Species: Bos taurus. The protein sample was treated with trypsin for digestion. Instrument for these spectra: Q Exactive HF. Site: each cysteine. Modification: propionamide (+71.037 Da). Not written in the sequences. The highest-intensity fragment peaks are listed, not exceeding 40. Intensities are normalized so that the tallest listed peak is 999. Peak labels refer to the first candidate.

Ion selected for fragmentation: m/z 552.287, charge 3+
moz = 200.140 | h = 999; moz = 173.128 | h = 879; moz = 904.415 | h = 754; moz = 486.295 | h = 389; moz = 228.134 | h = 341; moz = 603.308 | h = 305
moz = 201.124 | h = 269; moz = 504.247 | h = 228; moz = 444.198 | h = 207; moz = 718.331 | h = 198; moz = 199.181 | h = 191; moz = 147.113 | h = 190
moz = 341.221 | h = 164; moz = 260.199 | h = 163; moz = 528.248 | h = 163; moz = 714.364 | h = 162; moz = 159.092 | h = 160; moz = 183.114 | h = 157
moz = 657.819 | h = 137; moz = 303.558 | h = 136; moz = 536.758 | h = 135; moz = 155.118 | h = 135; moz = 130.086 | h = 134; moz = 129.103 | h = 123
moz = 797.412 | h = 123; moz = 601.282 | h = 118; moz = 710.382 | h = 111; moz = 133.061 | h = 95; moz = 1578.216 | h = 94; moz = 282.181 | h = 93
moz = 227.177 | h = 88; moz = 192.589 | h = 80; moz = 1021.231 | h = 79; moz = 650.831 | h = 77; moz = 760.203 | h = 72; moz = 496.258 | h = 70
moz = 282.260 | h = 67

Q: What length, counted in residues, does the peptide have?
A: Its length is 14 residues.

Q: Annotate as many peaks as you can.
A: y1-H2O = 129.10; y1-NH3 = 130.09; y1 = 147.11; internal-LL-CO = 199.18; a2 = 200.14; internal-LL = 227.18; b2 = 228.13; y2 = 260.20; b3 = 341.22; y4 = 486.30; y9-NH3(2+) = 528.25; y9(2+) = 536.76; y10(2+) = 601.28; y11(2+) = 657.82; y6 = 710.38; y12(2+) = 714.36; y7 = 797.41

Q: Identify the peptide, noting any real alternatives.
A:
  NLLLEQM(ox)SSHPEIK 0.99

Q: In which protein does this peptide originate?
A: NADH dehydrogenase [ubiquinone] 1 alpha subcomplex assembly factor 4 (NDUFAF4, A4FUH5), residues 38 to 51.